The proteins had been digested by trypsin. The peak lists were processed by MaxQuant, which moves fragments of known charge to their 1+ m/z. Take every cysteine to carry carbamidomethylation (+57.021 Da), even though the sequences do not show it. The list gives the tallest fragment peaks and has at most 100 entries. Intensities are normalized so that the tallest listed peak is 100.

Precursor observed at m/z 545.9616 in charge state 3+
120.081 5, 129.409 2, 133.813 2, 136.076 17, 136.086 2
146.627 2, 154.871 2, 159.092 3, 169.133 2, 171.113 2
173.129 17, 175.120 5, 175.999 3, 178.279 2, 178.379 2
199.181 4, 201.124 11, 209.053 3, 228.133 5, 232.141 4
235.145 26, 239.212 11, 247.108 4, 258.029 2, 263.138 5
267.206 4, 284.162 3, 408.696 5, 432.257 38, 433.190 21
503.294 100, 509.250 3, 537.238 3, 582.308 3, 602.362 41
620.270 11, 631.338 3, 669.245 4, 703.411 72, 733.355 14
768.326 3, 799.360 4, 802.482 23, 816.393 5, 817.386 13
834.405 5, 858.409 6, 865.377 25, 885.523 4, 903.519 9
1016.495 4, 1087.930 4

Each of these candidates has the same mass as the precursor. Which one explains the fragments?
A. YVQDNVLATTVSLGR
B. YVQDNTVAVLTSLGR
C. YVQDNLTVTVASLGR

Option C.

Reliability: secure, 99%
Peak assignments: 136.076 (immonium Y); 171.113 (int(VA)); 173.129 (int(TV-CO)); 175.120 (y1); 201.124 (int(TV)); 228.133 (int(VQ)); 232.141 (y2); 235.145 (a2); 263.138 (b2); 432.257 (y4); 503.294 (y5); 602.362 (y6); 620.270 (b5); 703.411 (y7); 733.355 (b6); 802.482 (y8); 816.393 (b7-H2O); 834.405 (b7); 885.523 (y9-H2O); 903.519 (y9); 1016.495 (b9-H2O)